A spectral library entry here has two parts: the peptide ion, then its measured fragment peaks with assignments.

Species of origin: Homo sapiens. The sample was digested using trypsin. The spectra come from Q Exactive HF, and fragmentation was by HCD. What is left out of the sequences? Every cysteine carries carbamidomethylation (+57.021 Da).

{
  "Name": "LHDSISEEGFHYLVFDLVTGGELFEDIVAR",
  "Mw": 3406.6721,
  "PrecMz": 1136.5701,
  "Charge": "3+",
  "mz_values": [251.15, 272.17, 366.18, 458.31, 626.79, 708.31, 764.86, 814.39, 849.45, 888.44, 888.91, 945.44, 962.54, 1001.98, 1051.51, 1085.50, 1091.57, 1115.53, 1118.55, 1127.55, 1140.56, 1148.60, 1205.62, 1210.58, 1252.61, 1253.59, 1254.57, 1262.65, 1305.68, 1306.67, 1377.64, 1403.71, 1405.74, 1518.82, 1579.77, 1627.80, 1633.85, 1639.78, 1780.91, 1879.99],
  "intensity_values": [306, 111, 123, 110, 110, 202, 222, 264, 197, 102, 104, 557, 197, 231, 167, 108, 109, 104, 124, 142, 228, 252, 608, 140, 130, 196, 157, 102, 119, 1000, 105, 104, 377, 188, 171, 125, 141, 122, 270, 102],
  "ann": ["b2", "", "b3", "y4", "b11^2", "b12^2", "b13^2", "b14^2", "y7", "", "", "b16^2", "y8", "b17^2", "b18^2", "", "y9", "", "", "", "", "y10", "y11", "", "", "", "", "", "", "y12", "", "", "y13", "y14", "", "b14", "y15", "", "y16", "y17"]
}
Posterior probability: 0.99

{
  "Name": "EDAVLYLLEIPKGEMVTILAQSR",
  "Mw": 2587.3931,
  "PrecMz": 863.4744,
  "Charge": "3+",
  "mz_values": [226.16, 227.07, 243.13, 245.08, 270.11, 277.15, 298.10, 316.11, 356.22, 369.18, 387.19, 390.24, 397.17, 415.18, 461.25, 510.26, 519.28, 528.27, 543.26, 574.33, 632.36, 642.33, 666.87, 673.32, 687.41, 691.33, 715.40, 771.94, 788.46, 887.54, 893.00, 949.55, 1018.57, 1031.07, 1031.57, 1087.62, 1204.64, 1332.74, 1429.79, 1542.87],
  "intensity_values": [126, 64, 103, 160, 58, 119, 116, 351, 132, 142, 70, 92, 196, 135, 160, 113, 154, 64, 61, 227, 119, 123, 59, 75, 117, 58, 478, 119, 339, 120, 137, 152, 112, 207, 290, 242, 285, 70, 1000, 98],
  "ann": ["int PK", "b2-18", "int LE", "b2", "", "int LY", "b3-18", "b3", "int LLE", "", "a4", "int LYL", "b4-18", "b4", "y4", "b5-18", "int YLLE", "b5", "int PKGEM", "y5", "", "int PKGEMV", "y12^2", "b6-18", "y6", "b6", "y13^2", "y14^2", "y7", "y8", "y16^2", "y17^2", "y9", "y18^2", "y18^2 iso1", "y19^2", "y11", "y12", "y13", "y14"]
}
Posterior probability: 0.99

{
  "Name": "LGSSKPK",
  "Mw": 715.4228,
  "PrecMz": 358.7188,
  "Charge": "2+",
  "mz_values": [70.03, 70.07, 84.08, 86.10, 110.07, 127.05, 129.10, 136.05, 143.12, 147.11, 158.09, 159.08, 171.11, 173.06, 175.12, 185.13, 216.14, 229.13, 244.17, 245.93, 261.87, 263.94, 292.64, 302.18, 312.18, 324.20, 339.91, 341.02, 342.17, 342.22, 349.71, 406.21, 415.21, 449.24, 450.74, 475.21, 546.32, 584.28, 585.35, 603.35],
  "intensity_values": [47, 47, 77, 1000, 135, 55, 208, 66, 62, 38, 35, 92, 114, 99, 476, 33, 47, 46, 104, 56, 34, 66, 68, 33, 92, 40, 46, 174, 42, 55, 38, 49, 43, 182, 33, 57, 142, 58, 58, 408],
  "ann": ["", "imm(P)", "imm(K-17)", "imm(L/I)", "", "", "y1-18", "", "a2", "y1", "", "", "b2", "", "", "", "int SK", "", "y2", "", "", "", "", "y6^2", "", "", "", "", "", "", "parent-18^2", "", "", "", "", "", "y5", "", "", "y6"]
}
Posterior probability: 0.85